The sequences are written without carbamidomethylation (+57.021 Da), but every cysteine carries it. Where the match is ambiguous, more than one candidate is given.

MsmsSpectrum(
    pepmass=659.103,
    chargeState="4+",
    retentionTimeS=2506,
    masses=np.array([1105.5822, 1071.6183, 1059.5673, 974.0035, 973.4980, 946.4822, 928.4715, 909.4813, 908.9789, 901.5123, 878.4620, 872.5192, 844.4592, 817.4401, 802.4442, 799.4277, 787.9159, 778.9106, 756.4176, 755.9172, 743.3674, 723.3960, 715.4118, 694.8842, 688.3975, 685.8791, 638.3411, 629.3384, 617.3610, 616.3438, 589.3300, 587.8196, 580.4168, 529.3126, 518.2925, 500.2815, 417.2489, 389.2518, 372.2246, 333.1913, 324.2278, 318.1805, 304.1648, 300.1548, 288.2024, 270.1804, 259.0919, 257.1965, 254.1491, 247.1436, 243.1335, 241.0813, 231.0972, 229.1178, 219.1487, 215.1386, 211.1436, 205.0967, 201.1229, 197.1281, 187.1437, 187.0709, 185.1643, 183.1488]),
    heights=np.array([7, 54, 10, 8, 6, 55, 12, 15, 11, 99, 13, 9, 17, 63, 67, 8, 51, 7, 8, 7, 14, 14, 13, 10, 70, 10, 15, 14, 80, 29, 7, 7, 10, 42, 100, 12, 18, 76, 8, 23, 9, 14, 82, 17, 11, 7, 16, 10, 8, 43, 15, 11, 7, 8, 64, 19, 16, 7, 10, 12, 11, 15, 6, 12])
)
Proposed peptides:
1) KKPIIM(ox)STGMATLGEIEEAVETIR (50%)
2) KKPIIMSTGM(ox)ATLGEIEEAVETIR (50%)
The doubt is over which residue is modified.
Precursor neutral mass: 2632.383 Da
What each peak is under the best match: 288.2024 y2 +IR | 389.2518 y3 +T | 518.2925 y4 +E | 617.3610 y5 +V | 688.3975 y6 +A | 817.4401 y7 +E | 946.4822 y8 +E | 1059.5673 y9 +I | 257.1965 b2 +KK | 580.4168 b5 +PII | 587.8196 b11^2+ | 638.3411 b12^2+ +T | 694.8842 b13^2+ +L | 723.3960 b14^2+ +G | 787.9159 b15^2+ +E | 844.4592 b16^2+ +I | 908.9789 b17^2+ +E | 973.4980 b18^2+ +E | 372.2246 y3-NH3 | 500.2815 y4-H2O | 799.4277 y7-H2O | 928.4715 y8-H2O | 629.3384 b12-H2O^2+ | 685.8791 b13-H2O^2+ | 778.9106 b15-H2O^2+ | 878.4620 prec^3+ | 183.1488 internal PI-CO | 187.0709 internal GE | 187.1437 internal TL-CO | 197.1281 internal TL-H2O | 201.1229 internal VE-CO | 211.1436 internal PI | 215.1386 internal TL | 229.1178 internal VE | 231.0972 internal ET | 241.0813 internal EE-H2O | 243.1335 internal EI | 259.0919 internal EE | 300.1548 internal LGE | 324.2278 internal PII | 909.4813 b17^2+ iso1 | 974.0035 b18^2+ iso1

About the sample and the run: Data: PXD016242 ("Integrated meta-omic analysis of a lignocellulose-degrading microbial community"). Experimental condition: organism: SEM1b microbial consortium (Ruminiclostridium thermocellum, Coprothermobacter proteolyticus, Methanothermobacter thermautotrophicus and others); material: cells from culture; medium: spruce cellulose medium; time: 13 h. Proteins were cut into peptides with trypsin. Precursors were fragmented using HCD; instrument: Q Exactive.